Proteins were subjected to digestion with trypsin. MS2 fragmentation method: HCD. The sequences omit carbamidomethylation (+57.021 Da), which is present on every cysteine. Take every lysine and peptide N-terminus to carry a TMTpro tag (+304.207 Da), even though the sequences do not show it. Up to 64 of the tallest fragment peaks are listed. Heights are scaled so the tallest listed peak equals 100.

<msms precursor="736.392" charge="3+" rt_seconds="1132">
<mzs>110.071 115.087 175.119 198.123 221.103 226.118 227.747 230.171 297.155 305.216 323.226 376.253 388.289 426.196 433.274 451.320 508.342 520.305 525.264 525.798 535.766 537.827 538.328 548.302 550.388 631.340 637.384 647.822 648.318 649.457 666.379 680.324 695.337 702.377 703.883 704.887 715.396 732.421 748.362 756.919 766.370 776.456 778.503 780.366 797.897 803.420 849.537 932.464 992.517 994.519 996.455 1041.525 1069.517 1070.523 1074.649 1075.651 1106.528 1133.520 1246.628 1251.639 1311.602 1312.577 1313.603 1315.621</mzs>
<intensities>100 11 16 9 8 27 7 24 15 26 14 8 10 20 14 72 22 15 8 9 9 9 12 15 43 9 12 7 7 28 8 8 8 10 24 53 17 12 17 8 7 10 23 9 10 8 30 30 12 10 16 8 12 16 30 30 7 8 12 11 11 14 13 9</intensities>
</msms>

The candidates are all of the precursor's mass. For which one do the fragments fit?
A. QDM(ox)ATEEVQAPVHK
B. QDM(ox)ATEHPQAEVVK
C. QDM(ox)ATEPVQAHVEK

Best fit: B

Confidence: confident, 99%
Assignments:
451.32	y1
550.39	y2
649.46	y3
778.50	y4
849.54	y5
1074.65	y7
537.83	y7^2
756.92	y11^2
433.27	b1
548.30	b2
695.34	b3
766.37	b4
996.46	b6
1133.52	b7
631.34	b3-64
702.38	b4-64
748.36	b4-18
803.42	b5-64
932.46	b6-64
1069.52	b7-64
520.31	a2
198.12	int. PQ-28
226.12	int. PQ
297.16	int. PQA
426.20	int. PQAE
525.26	int. PQAEV
110.07	immonium H
305.22	cleaved tag
538.33	y7^2+i
1070.52	b7-64+i
1075.65	y7+i